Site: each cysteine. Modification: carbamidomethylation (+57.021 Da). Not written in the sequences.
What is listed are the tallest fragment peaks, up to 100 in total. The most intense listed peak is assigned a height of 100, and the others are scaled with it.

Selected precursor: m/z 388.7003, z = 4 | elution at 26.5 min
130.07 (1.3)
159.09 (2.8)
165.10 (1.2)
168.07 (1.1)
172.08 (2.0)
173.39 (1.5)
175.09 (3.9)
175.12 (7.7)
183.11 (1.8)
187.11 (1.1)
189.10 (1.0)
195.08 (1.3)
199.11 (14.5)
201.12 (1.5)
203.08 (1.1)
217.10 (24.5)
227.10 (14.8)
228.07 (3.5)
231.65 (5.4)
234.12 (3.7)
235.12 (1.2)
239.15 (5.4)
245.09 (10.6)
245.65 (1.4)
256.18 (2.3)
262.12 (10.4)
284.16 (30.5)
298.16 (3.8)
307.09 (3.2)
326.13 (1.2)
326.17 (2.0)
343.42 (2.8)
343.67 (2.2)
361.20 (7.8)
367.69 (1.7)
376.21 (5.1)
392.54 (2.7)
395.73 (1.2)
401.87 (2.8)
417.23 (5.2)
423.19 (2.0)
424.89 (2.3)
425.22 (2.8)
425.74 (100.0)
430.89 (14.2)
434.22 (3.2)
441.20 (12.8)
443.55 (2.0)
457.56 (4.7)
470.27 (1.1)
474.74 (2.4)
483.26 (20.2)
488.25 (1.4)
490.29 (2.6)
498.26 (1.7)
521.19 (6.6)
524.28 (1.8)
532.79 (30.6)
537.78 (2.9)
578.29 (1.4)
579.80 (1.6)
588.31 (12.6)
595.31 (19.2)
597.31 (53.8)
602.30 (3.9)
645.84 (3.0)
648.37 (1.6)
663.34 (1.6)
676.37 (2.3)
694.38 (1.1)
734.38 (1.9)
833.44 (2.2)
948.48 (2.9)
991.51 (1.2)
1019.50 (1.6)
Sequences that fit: {"FNPEVDVRPHWR": 0.99}
Mods: none; Molecular formula: C71H102N22O18; Calculated monoisotopic mass: 1550.7742 Da; Mass error: -1.4 ppm; Backbone bonds with an ion: 10 of 11; Protein: Fumarate reductase iron-sulfur subunit (sdhB, A0A0D8FTF3); Species: Ferrimicrobium acidiphilum; Observed mass: 1550.772 Da; Order not fixed by the main ion series: F1-N2
Ions assigned: 159.09 [imm W], 175.12 [y1], 199.11 [y4^3], 227.10 [internal PE], 234.12 [a2], 235.12 [internal PH], 245.09 [b2-NH3], 256.18 [internal VR], 262.12 [b2], 284.16 [y6^3], 298.16 [y4^2], 326.17 [internal PEV], 361.20 [y2], 367.69 [y5-NH3^2], 376.21 [y5^2], 417.23 [y6-NH3^2], 425.74 [y6^2], 430.89 [y10^3], 441.20 [internal PEVD], 470.27 [internal VDVR], 474.74 [y7-NH3^2], 483.26 [y7^2], 490.29 [internal VRPH], 498.26 [y3], 524.28 [y8-NH3^2], 532.79 [y8^2], 578.29 [y4-NH3], 588.31 [y9-H2O^2], 595.31 [y4], 597.31 [y9^2], 645.84 [y10^2], 734.38 [y5-NH3], 948.48 [y7-NH3]

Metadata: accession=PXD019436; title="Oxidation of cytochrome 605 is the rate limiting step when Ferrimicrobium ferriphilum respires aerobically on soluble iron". The material is from Ferrimicrobium acidiphilum DSM 19497. Recorded for this sample: run type: fraction series; strain: DSM 19497; material: cells; fraction: basic reverse phase fraction 10. Protease for the digest: trypsin. Note that the data were acquired on Orbitrap Fusion with HCD fragmentation.